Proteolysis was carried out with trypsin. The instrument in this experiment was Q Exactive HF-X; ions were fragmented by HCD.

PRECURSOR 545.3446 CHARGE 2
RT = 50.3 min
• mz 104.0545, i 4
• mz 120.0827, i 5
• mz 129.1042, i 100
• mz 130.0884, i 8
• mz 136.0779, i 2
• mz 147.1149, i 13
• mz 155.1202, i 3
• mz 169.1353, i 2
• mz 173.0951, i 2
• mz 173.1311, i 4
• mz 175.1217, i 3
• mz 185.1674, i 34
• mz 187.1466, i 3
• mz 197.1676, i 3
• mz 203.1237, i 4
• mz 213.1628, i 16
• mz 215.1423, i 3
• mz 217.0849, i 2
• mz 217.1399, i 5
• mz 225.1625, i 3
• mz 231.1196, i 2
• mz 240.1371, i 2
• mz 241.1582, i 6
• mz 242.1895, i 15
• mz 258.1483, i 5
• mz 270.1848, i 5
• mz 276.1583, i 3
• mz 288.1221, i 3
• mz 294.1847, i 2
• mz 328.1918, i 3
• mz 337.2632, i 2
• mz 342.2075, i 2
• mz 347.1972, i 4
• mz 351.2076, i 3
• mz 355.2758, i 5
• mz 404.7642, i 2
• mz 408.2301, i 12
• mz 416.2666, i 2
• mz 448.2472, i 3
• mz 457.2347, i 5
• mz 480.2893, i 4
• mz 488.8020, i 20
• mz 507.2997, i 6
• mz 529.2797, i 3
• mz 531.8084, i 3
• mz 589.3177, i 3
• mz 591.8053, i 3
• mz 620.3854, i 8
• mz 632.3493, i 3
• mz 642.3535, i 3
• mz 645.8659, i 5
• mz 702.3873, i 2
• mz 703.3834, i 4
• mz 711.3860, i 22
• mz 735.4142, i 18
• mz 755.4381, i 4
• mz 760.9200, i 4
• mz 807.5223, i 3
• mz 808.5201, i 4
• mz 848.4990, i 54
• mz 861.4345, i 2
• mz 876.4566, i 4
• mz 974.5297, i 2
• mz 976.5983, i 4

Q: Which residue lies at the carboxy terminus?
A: Lysine, i.e. K.

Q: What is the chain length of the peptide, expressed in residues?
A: Residues: 10.

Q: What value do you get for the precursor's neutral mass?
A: The expression (m/z − 1.00728) × 2 evaluates to 1088.675 Da.

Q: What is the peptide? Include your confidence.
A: LKLDLVGGFK, probability 99%

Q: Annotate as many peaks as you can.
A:
- y1-H2O, 129.1042
- y8, 848.4990
- y9++, 488.8020
- y7, 735.4142
- b2, 242.1895
- y1, 147.1149
- y4, 408.2301
- y1-NH3, 130.0884
- y6, 620.3854
- y5, 507.2997
- immonium F, 120.0827
- int(LVG), 270.1848
- b3, 355.2758
- y9-NH3++, 480.2893
- y9, 976.5983
- b2-NH3, 225.1625
- y3, 351.2076
- int(DLV), 328.1918
- y2, 294.1847
- int(LDL), 342.2075
- b3-H2O, 337.2632